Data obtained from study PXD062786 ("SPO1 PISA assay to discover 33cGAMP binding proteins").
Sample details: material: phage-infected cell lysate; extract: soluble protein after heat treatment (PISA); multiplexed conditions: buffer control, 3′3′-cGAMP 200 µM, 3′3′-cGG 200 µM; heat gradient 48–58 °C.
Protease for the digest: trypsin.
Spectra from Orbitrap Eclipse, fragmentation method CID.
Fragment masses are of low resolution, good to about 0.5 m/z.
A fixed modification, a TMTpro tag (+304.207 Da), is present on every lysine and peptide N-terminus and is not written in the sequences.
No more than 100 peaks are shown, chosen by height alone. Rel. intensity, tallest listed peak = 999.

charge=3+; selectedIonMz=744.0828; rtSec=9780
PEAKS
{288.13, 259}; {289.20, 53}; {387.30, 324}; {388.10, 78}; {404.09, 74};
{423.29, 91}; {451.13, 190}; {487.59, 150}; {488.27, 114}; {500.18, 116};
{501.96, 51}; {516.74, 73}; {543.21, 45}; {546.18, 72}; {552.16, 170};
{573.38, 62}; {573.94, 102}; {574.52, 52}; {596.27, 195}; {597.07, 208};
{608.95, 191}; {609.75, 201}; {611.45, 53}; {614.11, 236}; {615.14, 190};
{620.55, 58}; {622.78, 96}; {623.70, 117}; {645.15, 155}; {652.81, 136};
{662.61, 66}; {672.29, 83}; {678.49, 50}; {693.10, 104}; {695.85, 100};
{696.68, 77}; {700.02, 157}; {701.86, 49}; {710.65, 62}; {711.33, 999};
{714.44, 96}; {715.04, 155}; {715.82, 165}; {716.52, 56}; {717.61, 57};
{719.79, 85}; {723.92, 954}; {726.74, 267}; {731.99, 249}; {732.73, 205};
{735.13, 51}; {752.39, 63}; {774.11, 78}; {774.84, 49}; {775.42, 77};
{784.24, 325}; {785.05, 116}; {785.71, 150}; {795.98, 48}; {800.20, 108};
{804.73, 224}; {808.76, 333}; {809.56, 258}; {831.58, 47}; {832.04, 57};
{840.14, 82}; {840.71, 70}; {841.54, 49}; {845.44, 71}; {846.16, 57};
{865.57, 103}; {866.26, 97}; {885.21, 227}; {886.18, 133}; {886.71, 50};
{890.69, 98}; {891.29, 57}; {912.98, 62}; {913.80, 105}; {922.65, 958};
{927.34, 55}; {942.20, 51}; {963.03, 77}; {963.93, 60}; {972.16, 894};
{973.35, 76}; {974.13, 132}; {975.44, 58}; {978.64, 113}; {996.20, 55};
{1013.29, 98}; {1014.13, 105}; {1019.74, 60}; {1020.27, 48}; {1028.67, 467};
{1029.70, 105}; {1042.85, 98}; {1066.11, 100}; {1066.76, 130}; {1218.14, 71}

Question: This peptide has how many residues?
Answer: 19 amino acid residues.

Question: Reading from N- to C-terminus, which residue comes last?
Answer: Arginine (R)

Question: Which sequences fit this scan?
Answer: VAAVEAEGDAQTGINIVLR, 0.99

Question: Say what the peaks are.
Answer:
y2+: 288.13
y3+: 387.30
y3+ iso1: 388.10
b1+: 404.09
y4+: 500.18
b3+: 546.18
b9++: 573.94
y5-NH3+: 597.07
b10++: 608.95
y5+: 614.11
b4+: 645.15
y13++: 693.10
b12++: 723.92
b13++: 752.39
b5+: 774.11
y7+: 784.24
y7+ iso1: 785.05
b14++: 808.76
b6+: 845.44
y8+: 885.21
y8+ iso1: 886.18
b16++: 922.65
b17++: 972.16
b7+: 974.13
y9+ or b8-H2O+: 1013.29
b18++: 1028.67